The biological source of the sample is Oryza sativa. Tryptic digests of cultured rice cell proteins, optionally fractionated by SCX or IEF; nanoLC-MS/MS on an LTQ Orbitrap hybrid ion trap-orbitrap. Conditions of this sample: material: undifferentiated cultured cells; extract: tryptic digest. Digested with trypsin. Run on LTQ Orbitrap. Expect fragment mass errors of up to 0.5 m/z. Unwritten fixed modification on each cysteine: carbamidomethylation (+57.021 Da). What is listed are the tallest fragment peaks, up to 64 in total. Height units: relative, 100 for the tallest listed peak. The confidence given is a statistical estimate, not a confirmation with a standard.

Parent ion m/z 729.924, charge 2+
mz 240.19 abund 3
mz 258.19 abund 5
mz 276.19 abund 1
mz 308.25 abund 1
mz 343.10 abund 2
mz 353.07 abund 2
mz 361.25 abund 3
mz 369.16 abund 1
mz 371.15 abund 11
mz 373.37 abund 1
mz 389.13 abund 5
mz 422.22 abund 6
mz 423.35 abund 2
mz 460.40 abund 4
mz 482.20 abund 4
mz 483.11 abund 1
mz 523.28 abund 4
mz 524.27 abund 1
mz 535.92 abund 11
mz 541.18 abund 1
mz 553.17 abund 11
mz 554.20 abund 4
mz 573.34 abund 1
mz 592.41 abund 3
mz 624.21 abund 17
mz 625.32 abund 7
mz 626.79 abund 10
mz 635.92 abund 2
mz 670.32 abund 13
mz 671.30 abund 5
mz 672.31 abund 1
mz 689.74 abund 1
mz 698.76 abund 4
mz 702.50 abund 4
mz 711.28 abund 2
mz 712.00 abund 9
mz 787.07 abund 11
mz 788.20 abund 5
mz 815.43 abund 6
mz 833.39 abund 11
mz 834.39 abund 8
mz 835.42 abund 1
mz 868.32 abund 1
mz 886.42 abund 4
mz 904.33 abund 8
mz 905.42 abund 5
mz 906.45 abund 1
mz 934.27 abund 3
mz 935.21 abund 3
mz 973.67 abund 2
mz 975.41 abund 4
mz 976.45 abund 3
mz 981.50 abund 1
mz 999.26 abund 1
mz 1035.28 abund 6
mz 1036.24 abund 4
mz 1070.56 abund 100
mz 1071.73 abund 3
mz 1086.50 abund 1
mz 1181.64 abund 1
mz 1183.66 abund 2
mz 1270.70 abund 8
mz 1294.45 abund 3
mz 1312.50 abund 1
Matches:
#1 TSSLPSALELSLLK | 99%
Molecular formula: C65H115N15O22
Theoretical neutral mass: 1457.8341 Da
Bond coverage: 8 of 13
Order not fixed by the main ion series: T1-S2, S6-A7, E9-L10, L12-K14
Peak annotations:
| m/z | ion |
|---|---|
| 258.19 | b3-H2O |
| 361.25 | a4 |
| 371.15 | b4-H2O |
| 389.13 | b4 |
| 460.40 | y4 |
| 535.92 | y10 2+ |
| 592.41 | y11 2+ |
| 626.79 | y12-H2O 2+ |
| 635.92 | y12 2+ |
| 670.32 | y13-H2O 2+ |
| 702.50 | y6 |
| 815.43 | y7 |
| 973.67 | y9 |
| 1070.56 | y10 |
| 1071.73 | y10 iso1 |
| 1086.50 | b11 |
| 1183.66 | y11 |
| 1270.70 | y12 |